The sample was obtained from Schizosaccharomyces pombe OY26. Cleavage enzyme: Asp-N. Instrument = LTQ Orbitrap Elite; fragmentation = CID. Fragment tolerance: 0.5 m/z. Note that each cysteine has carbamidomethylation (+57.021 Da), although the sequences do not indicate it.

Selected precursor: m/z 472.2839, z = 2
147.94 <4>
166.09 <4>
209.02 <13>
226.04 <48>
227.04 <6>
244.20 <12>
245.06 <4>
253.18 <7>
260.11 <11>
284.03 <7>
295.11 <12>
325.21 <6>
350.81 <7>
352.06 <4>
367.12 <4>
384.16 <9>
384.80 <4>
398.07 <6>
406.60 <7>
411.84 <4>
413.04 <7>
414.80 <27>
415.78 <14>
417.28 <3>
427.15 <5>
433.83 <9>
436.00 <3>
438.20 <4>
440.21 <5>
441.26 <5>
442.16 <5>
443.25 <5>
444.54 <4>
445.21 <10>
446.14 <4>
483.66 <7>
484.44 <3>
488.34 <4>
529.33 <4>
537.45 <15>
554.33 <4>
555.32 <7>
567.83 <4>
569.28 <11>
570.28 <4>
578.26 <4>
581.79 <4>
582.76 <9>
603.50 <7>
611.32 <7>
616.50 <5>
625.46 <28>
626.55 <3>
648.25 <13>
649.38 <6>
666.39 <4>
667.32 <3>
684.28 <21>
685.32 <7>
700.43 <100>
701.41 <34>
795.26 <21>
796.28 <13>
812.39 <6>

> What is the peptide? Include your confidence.
1) DKPFPVKL - near certain, 99%

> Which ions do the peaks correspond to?
y2: 260.11
y6: 700.43
y7++: 414.80
b2: 244.20
b4: 488.34
b6: 684.28
b7: 812.39
b2-H2O: 226.04
b6-H2O: 666.39
b7-NH3: 795.26
b6 M+1: 685.32
y6 M+1: 701.41
b7-NH3 M+1: 796.28

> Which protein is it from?
Pyruvate dehydrogenase E1 component subunit alpha, mitochondrial (pda1, Q10489), residues 47 to 54.

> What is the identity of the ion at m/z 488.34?
The signal at m/z 488.34 is annotated b4: the first 4 residues (DKPF), charge 1+.

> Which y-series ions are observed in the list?
y2, y6 and y7.

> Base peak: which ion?
Ion y6 is the peak at m/z 700.43: the last 6 residues (PFPVKL), charge 1+.